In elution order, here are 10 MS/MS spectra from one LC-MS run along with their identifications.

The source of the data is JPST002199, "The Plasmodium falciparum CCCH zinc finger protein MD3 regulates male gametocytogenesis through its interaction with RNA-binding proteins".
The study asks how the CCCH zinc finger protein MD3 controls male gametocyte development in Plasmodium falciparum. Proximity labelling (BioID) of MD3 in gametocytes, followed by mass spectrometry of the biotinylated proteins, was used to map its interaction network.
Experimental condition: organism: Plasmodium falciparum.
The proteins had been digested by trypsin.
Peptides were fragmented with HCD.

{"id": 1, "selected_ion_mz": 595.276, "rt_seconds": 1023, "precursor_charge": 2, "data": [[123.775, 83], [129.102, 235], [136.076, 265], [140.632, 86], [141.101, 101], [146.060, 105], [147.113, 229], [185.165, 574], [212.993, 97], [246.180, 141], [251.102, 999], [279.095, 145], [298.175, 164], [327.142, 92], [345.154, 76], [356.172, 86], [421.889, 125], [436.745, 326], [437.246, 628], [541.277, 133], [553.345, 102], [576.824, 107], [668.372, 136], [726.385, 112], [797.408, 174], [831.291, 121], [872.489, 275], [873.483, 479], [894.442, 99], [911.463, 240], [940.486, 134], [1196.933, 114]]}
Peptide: DYNEDGHIVK, probability 0.99
Fragment matches:
147.113 → y1
246.180 → y2
553.345 → y5
668.372 → y6
797.408 → y7
911.463 → y8
279.095 → b2
831.291 → b7
129.102 → y1-H2O
894.442 → y8-NH3
251.102 → a2
136.076 → immonium Y

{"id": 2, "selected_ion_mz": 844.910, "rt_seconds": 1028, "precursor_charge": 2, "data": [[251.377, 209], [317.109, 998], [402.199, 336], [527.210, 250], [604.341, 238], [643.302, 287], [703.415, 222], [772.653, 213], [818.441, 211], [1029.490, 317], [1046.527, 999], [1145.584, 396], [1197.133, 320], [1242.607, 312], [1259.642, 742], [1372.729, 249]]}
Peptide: SDNINVNNDVTNNKK, probability 0.99
Fragment matches:
604.341 → y5
703.415 → y6
818.441 → y7
1046.527 → y9
1145.584 → y10
1259.642 → y11
1372.729 → y12
317.109 → b3
643.302 → b6
1029.490 → y9-NH3
1242.607 → y11-NH3
527.210 → b5-NH3

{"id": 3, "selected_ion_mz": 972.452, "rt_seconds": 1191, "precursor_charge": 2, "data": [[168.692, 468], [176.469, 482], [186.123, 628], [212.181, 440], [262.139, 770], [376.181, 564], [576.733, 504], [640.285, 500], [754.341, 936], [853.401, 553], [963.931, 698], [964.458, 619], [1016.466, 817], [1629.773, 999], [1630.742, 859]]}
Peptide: EGKPSENSVYVNTYNDK, probability 0.90
Fragment matches:
262.139 → y2
376.181 → y3
640.285 → y5
754.341 → y6
853.401 → y7
1016.466 → y8
963.931 → parent-NH3 2+
186.123 → internal-GK

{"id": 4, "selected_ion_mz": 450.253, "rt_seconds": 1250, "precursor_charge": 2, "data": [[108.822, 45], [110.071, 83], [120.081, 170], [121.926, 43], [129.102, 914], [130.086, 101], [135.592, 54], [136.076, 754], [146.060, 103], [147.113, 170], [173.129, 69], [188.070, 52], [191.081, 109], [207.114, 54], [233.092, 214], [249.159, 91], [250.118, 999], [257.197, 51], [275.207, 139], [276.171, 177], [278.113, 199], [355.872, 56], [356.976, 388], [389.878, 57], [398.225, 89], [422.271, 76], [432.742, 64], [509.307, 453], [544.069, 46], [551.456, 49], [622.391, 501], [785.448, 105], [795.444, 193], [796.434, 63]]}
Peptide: NYISFKK, probability 0.99
Fragment matches:
147.113 → y1
275.207 → y2
422.271 → y3
509.307 → y4
622.391 → y5
785.448 → y6
278.113 → b2
129.102 → y1-H2O
130.086 → y1-NH3
257.197 → y2-H2O
250.118 → a2
276.171 → internal-FK
120.081 → immonium F
136.076 → immonium Y

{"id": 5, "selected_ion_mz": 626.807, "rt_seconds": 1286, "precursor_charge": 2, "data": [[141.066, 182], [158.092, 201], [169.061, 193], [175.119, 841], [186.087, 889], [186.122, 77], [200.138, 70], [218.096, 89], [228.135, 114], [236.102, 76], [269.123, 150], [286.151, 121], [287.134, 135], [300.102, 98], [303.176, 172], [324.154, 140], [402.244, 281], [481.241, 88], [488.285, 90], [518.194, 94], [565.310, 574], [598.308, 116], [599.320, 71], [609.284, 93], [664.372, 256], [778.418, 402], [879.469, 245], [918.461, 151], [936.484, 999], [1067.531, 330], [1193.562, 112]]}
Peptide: ANMGTNVYVQR, probability 0.99
Fragment matches:
175.119 → y1
303.176 → y2
402.244 → y3
565.310 → y4
664.372 → y5
778.418 → y6
879.469 → y7
936.484 → y8
1067.531 → y9
186.087 → b2
286.151 → y2-NH3
918.461 → y8-H2O
169.061 → b2-NH3
300.102 → b3-NH3
158.092 → a2
200.138 → internal-VQ-CO
228.135 → internal-VQ

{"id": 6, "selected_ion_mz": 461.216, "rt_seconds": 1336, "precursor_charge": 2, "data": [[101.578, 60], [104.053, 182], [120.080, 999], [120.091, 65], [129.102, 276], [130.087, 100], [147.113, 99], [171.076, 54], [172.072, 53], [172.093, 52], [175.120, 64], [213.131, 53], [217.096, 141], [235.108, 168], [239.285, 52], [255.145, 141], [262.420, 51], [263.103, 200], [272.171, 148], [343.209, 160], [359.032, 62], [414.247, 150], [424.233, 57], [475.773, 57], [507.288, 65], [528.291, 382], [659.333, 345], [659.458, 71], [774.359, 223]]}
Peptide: FDMNAAPR, probability 0.99
Fragment matches:
175.120 → y1
272.171 → y2
343.209 → y3
414.247 → y4
528.291 → y5
659.333 → y6
774.359 → y7
263.103 → b2
255.145 → y2-NH3
235.108 → a2
104.053 → immonium M
120.080 → immonium F

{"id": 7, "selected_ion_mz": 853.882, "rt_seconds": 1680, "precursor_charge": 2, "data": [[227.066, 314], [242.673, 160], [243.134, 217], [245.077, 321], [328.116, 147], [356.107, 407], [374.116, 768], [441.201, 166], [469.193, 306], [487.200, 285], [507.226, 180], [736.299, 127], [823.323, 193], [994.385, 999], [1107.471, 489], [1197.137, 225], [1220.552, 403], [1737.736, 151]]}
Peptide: EDEILLGNSNDDNMK, probability 0.99
Fragment matches:
507.226 → y4
736.299 → y6
823.323 → y7
469.193 → y8 2+
994.385 → y9
1107.471 → y10
1220.552 → y11
245.077 → b2
374.116 → b3
487.200 → b4
227.066 → b2-H2O
356.107 → b3-H2O
243.134 → internal-EI

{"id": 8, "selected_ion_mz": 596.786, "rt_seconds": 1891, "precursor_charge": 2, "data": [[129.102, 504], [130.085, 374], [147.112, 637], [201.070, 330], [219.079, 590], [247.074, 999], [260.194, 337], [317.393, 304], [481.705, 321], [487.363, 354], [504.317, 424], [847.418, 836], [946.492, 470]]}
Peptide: MDVNDNPFIK, probability 0.99
Fragment matches:
147.112 → y1
260.194 → y2
504.317 → y4
847.418 → y7
946.492 → y8
247.074 → b2
129.102 → y1-H2O
130.085 → y1-NH3
219.079 → a2

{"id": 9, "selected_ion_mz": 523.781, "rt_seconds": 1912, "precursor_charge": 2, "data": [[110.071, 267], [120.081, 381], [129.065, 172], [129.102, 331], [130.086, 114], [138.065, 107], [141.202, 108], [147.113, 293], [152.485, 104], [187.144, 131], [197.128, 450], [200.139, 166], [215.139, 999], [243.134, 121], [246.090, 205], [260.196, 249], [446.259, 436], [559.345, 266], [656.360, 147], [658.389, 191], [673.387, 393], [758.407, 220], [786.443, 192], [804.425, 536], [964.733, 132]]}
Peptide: EIMNIGELK, probability 0.99
Fragment matches:
147.113 → y1
260.196 → y2
446.259 → y4
559.345 → y5
673.387 → y6
804.425 → y7
243.134 → b2
129.102 → y1-H2O
130.086 → y1-NH3
656.360 → y6-NH3
215.139 → a2
246.090 → internal-MN

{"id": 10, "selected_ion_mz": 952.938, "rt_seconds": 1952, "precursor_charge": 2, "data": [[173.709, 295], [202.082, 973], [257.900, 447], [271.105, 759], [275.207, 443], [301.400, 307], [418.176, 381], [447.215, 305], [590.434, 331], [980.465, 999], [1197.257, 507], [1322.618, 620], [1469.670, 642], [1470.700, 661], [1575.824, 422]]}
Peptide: NSSFFDNISC[Carbamidomethyl]ETLDKK, probability 0.90
Fragment matches:
275.207 → y2
980.465 → y8
1322.618 → y11
1469.670 → y12
202.082 → b2
271.105 → b3-H2O
418.176 → b4-H2O